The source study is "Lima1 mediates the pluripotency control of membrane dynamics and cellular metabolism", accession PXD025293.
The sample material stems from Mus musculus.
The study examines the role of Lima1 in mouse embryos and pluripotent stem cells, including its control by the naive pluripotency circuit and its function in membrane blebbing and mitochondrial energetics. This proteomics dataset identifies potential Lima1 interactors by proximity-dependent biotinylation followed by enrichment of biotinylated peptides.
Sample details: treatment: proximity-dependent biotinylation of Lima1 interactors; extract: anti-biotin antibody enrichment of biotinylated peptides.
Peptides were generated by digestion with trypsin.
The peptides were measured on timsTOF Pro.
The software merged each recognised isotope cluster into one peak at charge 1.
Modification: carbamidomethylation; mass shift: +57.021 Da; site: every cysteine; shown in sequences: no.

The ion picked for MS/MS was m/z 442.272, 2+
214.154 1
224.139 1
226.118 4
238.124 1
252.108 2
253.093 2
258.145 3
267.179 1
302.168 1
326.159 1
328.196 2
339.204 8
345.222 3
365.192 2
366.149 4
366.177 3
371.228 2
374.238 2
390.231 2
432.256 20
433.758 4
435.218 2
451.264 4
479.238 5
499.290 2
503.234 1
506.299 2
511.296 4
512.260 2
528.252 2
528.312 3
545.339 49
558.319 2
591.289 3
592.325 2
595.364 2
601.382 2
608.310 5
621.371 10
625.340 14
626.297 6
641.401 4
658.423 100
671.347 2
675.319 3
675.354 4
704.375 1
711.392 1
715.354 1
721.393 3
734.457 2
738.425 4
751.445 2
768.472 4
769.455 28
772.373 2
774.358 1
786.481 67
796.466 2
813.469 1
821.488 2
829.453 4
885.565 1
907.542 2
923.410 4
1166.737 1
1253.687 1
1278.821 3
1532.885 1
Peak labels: b2 226.12; internal-LSG 258.15; y3-NH3 328.20; b3 339.20; y3 345.22; internal-LLSG 371.23; y4 432.26; p-NH3++ 433.76; y5-NH3 528.31; y5 545.34; y6-NH3 641.40; y6 658.42; y7-H2O 768.47; y7-NH3 769.46; y7 786.48
Sequence: PQLLSGIR, probability 0.99
Modifications: none; Elemental formula: C39H70N12O11; Theoretical neutral mass: 882.5287 Da; Share of listed intensity explained: 68%; Measured neutral mass: 882.529 Da; Peptide ends: one end was not made by the enzyme; Stretches of unproven order: G6-R8